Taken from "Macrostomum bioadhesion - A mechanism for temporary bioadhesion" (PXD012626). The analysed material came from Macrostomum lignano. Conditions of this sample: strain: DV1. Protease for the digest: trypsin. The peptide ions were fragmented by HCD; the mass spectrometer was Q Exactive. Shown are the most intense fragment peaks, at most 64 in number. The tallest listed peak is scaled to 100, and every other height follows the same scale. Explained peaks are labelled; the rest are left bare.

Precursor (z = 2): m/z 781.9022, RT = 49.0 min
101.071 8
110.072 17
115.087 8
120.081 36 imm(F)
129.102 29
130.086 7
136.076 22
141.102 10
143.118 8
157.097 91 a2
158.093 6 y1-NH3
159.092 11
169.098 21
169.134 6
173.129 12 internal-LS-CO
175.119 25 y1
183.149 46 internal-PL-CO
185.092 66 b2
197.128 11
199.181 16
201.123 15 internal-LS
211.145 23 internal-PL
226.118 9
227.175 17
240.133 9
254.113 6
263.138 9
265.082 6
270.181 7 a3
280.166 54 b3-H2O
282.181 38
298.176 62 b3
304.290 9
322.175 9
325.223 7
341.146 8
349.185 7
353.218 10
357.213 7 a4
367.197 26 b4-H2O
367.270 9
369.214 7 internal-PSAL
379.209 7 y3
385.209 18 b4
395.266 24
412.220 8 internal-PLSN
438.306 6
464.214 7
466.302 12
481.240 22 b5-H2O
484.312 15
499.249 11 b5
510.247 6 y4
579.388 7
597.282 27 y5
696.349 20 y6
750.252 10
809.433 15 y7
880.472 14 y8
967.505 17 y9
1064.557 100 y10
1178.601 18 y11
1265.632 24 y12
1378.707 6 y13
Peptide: SPLSNPSALVSMGFR
Posterior probability: 99%
Share of listed intensity explained: 66%
Backbone bonds with an ion: 12 of 14
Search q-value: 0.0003
Observed mass: 1561.790 Da
Residues the ladder does not order: S1-P2, G13-F14